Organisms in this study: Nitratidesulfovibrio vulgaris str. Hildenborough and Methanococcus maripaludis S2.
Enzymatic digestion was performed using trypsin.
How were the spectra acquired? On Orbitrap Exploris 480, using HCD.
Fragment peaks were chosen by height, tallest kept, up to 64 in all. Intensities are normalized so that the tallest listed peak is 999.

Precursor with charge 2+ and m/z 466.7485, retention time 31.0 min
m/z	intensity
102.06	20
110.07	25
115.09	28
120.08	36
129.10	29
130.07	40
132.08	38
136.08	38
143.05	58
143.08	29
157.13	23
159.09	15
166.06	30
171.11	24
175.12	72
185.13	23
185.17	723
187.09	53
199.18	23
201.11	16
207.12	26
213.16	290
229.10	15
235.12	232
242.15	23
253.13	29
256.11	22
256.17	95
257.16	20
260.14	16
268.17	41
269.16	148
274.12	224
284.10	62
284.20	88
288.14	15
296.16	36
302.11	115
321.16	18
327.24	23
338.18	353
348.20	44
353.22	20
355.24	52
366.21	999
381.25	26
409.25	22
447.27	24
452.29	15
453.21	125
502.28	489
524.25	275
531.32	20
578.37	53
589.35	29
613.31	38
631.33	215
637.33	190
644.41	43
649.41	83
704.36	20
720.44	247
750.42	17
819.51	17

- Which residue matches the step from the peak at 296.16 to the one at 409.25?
  Gap: 113.09 | Match: leucine or isoleucine (L/I) | Residue mass: 113.08

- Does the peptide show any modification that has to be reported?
  Yes. Mods: cyclisation to pyroglutamate on the N-terminus.

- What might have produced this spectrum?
  (-17.03)-QAILADYR
Conf.: high, 99%

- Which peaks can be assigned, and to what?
  338.18 y2
524.25 y4
637.33 y5
453.21 y3
175.12 y1
268.17 a3
136.08 Imm-Y
296.16 b3
381.25 a4
409.25 b4
321.16 y2-NH3
750.42 y6
Likely co-fragmented peptide: LVAAIVPHI, 2+, precursor 466.80. Ions: b2 213.16, y2 269.16, b3 284.20, b4 355.24, y3 366.21, y6 649.41, y7 720.44, y8 819.51